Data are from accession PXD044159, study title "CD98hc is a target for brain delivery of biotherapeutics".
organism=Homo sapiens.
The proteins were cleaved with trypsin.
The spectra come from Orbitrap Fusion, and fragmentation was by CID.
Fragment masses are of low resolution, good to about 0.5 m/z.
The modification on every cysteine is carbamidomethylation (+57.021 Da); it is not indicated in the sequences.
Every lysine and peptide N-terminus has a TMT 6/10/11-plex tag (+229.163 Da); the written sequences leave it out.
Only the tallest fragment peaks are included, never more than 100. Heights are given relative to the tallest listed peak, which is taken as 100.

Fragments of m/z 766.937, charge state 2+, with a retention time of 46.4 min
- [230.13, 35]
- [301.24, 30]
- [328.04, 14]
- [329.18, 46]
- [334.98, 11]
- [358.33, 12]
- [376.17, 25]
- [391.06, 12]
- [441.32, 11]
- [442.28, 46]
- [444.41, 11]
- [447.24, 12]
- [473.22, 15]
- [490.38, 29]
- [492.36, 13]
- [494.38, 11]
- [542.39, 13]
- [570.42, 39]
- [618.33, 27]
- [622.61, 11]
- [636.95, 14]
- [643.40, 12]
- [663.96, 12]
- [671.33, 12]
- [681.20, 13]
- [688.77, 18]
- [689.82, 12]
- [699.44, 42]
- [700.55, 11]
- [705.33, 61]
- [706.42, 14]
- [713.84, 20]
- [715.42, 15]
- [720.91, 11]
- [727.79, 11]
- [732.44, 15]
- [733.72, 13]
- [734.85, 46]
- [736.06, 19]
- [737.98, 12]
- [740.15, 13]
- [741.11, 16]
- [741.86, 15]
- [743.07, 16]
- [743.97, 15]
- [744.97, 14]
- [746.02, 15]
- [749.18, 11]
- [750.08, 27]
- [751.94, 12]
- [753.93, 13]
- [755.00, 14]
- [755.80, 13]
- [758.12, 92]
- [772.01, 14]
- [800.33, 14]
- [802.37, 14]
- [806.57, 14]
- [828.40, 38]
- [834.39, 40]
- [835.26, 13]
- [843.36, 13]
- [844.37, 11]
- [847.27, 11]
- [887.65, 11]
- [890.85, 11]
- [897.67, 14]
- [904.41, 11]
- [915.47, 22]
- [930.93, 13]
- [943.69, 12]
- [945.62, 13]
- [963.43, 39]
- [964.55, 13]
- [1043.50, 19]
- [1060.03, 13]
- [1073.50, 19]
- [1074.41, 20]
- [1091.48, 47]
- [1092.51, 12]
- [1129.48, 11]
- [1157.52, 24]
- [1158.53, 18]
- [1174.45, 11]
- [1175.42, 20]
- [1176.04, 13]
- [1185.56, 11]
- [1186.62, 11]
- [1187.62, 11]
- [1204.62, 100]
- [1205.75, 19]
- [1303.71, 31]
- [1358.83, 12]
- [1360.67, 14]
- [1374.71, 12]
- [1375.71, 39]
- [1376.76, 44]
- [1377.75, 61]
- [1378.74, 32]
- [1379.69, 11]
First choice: VLQEESQNK (almost certain, 99%)
Mods: only the fixed ones
Cleavages seen: 8 of 8
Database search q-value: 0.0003
Species: Homo sapiens
Observed mass: 1531.859 Da
Order not shown by the fragments: none
Matched peaks:
m/z 301.24: a1
m/z 329.18: b1
m/z 376.17: y1
m/z 442.28: b2
m/z 473.22: y2-17 or y6-18^2+
m/z 490.38: y2
m/z 542.39: a3
m/z 570.42: b3
m/z 618.33: y3
m/z 699.44: b4
m/z 700.55: b4 isotope
m/z 705.33: y4
m/z 706.42: y4 isotope
m/z 758.12: prec-18^2+
m/z 828.40: b5
m/z 834.39: y5
m/z 835.26: y5 isotope
m/z 915.47: b6
m/z 963.43: y6
m/z 964.55: y6 isotope
m/z 1043.50: b7
m/z 1073.50: y7-18
m/z 1091.48: y7
m/z 1092.51: y7 isotope
m/z 1157.52: b8
m/z 1158.53: b8 isotope
m/z 1204.62: y8
m/z 1205.75: y8 isotope